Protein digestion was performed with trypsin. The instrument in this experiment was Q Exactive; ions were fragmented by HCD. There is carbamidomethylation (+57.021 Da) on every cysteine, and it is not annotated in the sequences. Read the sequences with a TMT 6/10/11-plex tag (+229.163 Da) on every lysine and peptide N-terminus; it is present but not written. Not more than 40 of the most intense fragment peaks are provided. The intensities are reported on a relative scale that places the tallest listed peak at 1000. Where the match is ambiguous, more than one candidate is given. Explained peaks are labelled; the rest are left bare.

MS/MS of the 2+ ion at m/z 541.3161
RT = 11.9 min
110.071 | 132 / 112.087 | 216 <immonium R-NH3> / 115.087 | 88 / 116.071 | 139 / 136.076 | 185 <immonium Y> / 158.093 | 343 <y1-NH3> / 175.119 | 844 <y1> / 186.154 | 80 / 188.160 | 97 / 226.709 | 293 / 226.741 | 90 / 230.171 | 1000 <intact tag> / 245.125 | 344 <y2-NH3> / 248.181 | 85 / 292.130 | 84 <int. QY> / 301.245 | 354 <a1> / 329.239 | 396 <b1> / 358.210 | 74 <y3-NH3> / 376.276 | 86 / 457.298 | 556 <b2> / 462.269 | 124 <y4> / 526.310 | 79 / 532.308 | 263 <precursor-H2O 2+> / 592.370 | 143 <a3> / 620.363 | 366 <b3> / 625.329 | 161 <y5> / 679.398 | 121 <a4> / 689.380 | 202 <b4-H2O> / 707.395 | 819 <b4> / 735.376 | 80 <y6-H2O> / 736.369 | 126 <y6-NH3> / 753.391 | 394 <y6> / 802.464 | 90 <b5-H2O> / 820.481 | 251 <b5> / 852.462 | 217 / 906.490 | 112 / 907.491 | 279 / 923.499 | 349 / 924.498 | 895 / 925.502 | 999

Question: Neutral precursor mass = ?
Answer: 1080.618 Da. Working: subtract the proton mass 1.00728 from the m/z, then multiply by 2.

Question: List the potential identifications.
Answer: VQYSLSR
Confidence in the match: 90%
Lower-ranked matches: none

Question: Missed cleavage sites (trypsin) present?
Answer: None present.

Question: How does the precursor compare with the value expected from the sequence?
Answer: The calculated m/z comes out at 541.3138, for an error of +4.2 ppm.